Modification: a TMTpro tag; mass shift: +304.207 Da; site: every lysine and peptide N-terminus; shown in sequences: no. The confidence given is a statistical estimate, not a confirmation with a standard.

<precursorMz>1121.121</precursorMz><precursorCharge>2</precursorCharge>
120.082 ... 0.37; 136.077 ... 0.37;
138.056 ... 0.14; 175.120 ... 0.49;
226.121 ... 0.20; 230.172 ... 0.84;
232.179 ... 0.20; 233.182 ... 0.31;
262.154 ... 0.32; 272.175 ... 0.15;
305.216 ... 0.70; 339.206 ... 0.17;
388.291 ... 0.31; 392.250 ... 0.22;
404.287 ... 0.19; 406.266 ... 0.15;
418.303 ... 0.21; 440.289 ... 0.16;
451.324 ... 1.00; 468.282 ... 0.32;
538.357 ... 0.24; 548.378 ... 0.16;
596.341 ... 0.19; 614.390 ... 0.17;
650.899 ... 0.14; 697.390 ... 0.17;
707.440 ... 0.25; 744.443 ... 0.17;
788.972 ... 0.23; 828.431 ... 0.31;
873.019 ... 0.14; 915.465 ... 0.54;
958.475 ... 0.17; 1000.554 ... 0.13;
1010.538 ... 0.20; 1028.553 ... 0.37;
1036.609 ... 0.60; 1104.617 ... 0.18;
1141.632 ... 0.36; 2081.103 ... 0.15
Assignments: 451.32 y1 +K, 614.39 y2 +Y, 468.28 b1 +Y, 596.34 b2 +Q, 697.39 b3 +T, 828.43 b4 +M, 915.47 b5 +S, 1028.55 b6 +I, 1141.63 b7 +L, 1036.61 y6-CH4SO, 1010.54 b6-H2O, 440.29 a1, 1000.55 a6, 136.08 imm(Y), 305.22 intact tag
Putative peptide: YQTMSILPM[Oxidation]ELYK, probability 99%
Calculated monoisotopic mass: 2240.2082 Da
Matched intensity: 48%
Bonds covered: 9 of 12
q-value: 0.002
Protein: Ras/Rap GTPase-activating protein SynGAP (Syngap1, F6SEU4)
Residues: 406-418
Precursor neutral mass: 2240.227 Da
Order not fixed by the main ion series: P8-L11

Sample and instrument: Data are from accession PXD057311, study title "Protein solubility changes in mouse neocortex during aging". The material is from Mus musculus. Conditions of this sample: run type: fraction series; material: neocortex; fraction: basic pH fraction 20. The protein sample was treated with trypsin for digestion. Peptides were fragmented with HCD and the spectra were recorded on Orbitrap Exploris 480.